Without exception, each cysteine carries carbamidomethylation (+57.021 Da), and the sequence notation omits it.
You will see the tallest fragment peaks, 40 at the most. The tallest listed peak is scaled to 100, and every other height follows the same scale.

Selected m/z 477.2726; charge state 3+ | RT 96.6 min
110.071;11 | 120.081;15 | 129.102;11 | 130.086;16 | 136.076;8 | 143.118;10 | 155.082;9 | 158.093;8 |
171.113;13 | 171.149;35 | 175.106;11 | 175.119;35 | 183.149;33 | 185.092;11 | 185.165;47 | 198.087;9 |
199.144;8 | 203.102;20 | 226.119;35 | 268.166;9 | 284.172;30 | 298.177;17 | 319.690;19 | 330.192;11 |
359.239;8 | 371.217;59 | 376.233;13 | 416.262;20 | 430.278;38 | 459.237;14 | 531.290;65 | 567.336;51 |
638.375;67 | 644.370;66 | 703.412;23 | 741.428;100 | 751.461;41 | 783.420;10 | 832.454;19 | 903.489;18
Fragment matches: y6 = 703.412, y7 = 832.454, y8 = 903.489, y10++ = 531.290, b2 = 199.144, y1-H2O = 129.102, y1-NH3 = 130.086, a2 = 171.149
Rank 1: VVLGSAAEGETIRK
Confidence in the match: 0.90
Mods: none
Chemical formula: C61H108N18O21
Calculated monoisotopic mass: 1428.7936 Da
Precursor error: +1.6 ppm
Intensity explained: 19%
Backbone bonds with an ion: 5 of 13
Protein match: Bifunctional (p)ppGpp synthase/hydrolase RelA (relA, P9WHG9)
Protein's organism: Mycobacterium tuberculosis
Observed mass: 1428.796 Da
Stretches of unproven order: L3-G4, S5-A6, G9-K14

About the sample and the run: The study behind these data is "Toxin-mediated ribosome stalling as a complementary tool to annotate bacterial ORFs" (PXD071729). Material from Mycobacterium tuberculosis H37Rv was analysed. The digest was prepared with trypsin. The instrument in this experiment was Orbitrap Eclipse.